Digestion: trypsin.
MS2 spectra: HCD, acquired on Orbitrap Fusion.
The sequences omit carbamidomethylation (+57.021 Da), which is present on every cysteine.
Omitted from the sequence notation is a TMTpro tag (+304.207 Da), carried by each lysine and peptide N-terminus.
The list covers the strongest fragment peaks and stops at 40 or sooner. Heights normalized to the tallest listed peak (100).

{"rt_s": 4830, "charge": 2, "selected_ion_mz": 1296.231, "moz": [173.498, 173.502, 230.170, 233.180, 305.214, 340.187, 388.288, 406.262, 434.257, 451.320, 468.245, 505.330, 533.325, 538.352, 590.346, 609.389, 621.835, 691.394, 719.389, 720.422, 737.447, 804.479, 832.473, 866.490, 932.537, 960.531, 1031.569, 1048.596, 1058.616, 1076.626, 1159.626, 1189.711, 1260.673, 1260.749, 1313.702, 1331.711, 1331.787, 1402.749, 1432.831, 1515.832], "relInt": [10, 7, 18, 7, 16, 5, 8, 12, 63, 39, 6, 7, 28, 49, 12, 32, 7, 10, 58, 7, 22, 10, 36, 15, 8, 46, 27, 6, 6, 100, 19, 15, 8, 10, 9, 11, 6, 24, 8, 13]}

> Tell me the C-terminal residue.
Lysine [K].

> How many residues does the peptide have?
It has 19 residues.

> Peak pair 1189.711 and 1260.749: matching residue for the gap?
Here the gap is 71.038, a match for alanine (A) with its residue mass of 71.037.

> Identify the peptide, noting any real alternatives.
* EVGELQAQTAALPLEQASK | almost certain, 99%

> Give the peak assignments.
305.214 (cleaved tag) | 340.187 (internal-PLE) | 406.262 (a1) | 434.257 (b1) | 451.320 (y1) | 468.245 (internal-PLEQ) | 505.330 (a2) | 533.325 (b2) | 538.352 (y2) | 590.346 (b3) | 609.389 (y3) | 691.394 (a4) | 719.389 (b4) | 720.422 (y4-NH3) | 737.447 (y4) | 804.479 (a5) | 832.473 (b5) | 866.490 (y5) | 932.537 (a6) | 960.531 (b6) | 1031.569 (b7) | 1058.616 (y7-H2O) | 1076.626 (y7) | 1159.626 (b8) | 1189.711 (y8) | 1260.673 (b9) | 1260.749 (y9) | 1313.702 (b10-H2O) | 1331.711 (b10) | 1331.787 (y10) | 1402.749 (b11) | 1432.831 (y11) | 1515.832 (b12)

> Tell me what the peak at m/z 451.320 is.
What appears at m/z 451.320 is y1, namely the last residue (K), charge 1+.